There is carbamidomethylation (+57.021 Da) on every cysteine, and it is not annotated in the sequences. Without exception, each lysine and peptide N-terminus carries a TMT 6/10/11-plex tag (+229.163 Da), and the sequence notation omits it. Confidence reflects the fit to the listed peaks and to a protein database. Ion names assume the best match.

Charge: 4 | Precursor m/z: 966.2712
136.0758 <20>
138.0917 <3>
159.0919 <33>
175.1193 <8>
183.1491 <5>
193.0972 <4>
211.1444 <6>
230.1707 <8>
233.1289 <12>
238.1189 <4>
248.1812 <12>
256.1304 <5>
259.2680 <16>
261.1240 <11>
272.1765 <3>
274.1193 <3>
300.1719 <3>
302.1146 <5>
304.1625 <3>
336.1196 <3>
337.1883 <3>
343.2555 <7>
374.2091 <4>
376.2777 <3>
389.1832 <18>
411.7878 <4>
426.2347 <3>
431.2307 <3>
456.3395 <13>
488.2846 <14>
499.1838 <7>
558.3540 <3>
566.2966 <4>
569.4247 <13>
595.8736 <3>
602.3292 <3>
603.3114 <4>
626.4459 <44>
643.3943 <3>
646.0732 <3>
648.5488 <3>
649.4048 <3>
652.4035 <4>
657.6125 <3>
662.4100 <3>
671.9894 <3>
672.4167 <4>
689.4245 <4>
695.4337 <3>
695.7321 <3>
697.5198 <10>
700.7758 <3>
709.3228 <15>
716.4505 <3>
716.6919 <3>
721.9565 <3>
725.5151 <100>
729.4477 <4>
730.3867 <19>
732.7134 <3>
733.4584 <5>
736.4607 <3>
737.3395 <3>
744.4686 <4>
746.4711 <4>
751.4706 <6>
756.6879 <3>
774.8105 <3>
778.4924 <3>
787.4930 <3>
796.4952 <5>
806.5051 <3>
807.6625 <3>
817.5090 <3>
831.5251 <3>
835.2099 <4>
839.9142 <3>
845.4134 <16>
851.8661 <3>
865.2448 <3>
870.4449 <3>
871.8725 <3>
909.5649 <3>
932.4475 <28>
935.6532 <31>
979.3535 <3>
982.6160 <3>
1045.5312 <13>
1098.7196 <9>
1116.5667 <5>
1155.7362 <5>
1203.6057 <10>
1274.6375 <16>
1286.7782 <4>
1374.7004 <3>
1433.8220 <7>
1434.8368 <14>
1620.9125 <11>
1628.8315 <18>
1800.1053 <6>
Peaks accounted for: b5 (725.5151), b4 (626.4459), Imm-W (159.0919), b7 (935.6532), y8 (932.4475), Imm-Y (136.0758), y6 (730.3867), y16 (1628.8315), internal PYQ (389.1832), y7 (845.4134), y12 (1274.6375), internal PLYGYD (709.3228), y4 (488.2846), b2 (456.3395), y9 (1045.5312), b3 (569.4247), internal PY-CO (233.1289), internal PY (261.1240), y11 (1203.6057), a5 (697.5198), b8 (1098.7196), cleaved tag (230.1707), y1 (175.1193), b1 (343.2555), b11 (1433.8220), internal YGYD (499.1838), internal PL (211.1444), internal PL-CO (183.1491), b9 (1155.7362), y10 (1116.5667), internal PGT (256.1304), internal DW (302.1146), internal PGT-H2O (238.1189), internal PLY (374.2091), y2 (304.1625), internal PLYG (431.2307), internal PGTVA (426.2347), internal GYD (336.1196), internal WI-CO (272.1765), internal WI (300.1719), y5 (602.3292), internal DW-CO (274.1193)
Suggested sequence: IIIGVPLYGYDWIIPYQPGTVASAISN(+0.98)QNAIER (confidence 90%); IIIGVPLYGYDWIIPYQPGTVASAISNQN(+0.98)AIER (confidence 10%)
These differ only in where the modification sits.
Molecular formula: C177[13C]4H278N41[15N]O51 | Monoisotopic mass: 3861.0556 Da | Precursor mass error: +0.0 ppm | Intensity explained: 71% | Bonds covered: 21 of 32 | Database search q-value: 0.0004 | Stretches of unproven order: P6-L7, Y10-D11, W12-Q17, P18-V21, A30-I31

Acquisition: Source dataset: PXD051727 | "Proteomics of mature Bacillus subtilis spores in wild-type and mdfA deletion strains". Biological source: Bacillus subtilis PY79. Conditions of this sample: strain: PY79; material: mature spores; extract: high pH reversed-phase peptide fraction; fraction: 7. The sample was digested using trypsin. Acquisition instrument: Orbitrap Fusion.